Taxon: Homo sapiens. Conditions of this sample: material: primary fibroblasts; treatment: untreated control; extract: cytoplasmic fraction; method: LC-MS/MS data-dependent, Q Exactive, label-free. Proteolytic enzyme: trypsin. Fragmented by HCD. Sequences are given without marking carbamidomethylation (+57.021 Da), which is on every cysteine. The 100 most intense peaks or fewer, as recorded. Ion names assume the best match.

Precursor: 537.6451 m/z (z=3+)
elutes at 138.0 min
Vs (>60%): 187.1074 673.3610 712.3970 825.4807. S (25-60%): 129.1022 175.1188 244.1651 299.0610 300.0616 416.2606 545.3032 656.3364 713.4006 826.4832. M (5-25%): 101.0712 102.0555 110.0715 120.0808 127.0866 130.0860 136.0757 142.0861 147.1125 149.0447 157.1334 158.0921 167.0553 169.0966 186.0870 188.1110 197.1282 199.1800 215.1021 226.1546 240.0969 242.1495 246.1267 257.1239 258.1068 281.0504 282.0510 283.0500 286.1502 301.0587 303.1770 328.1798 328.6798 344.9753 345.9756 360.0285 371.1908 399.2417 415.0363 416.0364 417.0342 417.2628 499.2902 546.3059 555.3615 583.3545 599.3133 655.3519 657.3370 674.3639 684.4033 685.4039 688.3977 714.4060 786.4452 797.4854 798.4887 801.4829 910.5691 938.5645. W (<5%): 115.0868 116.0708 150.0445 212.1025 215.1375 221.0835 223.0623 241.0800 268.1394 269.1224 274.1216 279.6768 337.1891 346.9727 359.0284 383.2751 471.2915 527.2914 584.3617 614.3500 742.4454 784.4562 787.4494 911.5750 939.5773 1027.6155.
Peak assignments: 175.1188: y1 +R, 303.1770: y2 +Q, 416.2606: y3 +I, 545.3032: y4 +E, 673.3610: y5 +Q, 786.4452: y6 +I, 383.2751: b3 +LLR, 583.3545: b5 +AE, 712.3970: b6 +E, 825.4807: b7 +L, 938.5645: b8 +I, 158.0921: y1-17, 286.1502: y2-17, 527.2914: y4-18, 655.3519: y5-18, 656.3364: y5-17, 328.1798: y5-18^2, 199.1800: a2, 555.3615: a5, 684.4033: a6, 797.4854: a7, 910.5691: a8, 240.0969: int QE-18, 242.1495: int IQ, 258.1068: int QE, 371.1908: int IQE, 101.0712: Q immonium, 102.0555: E immonium, 328.6798: y5-18^2 M+1, 417.2628: y3 M+1, 546.3059: y4 M+1, 584.3617: b5 M+1, 657.3370: y5-17 M+1, 674.3639: y5 M+1, 685.4039: a6 M+1, 713.4006: b6 M+1, 714.4060: b6 M+2, 787.4494: y6 M+1, 798.4887: a7 M+1, 826.4832: b7 M+1, 911.5750: a8 M+1
Suggested sequence: LLRAEELIQEIQR, secure, 99%
Chemical formula: C70H123N21O22
Explained intensity: 52%
Organism: Homo sapiens
Order not shown by the fragments: L1-R3, A4-E5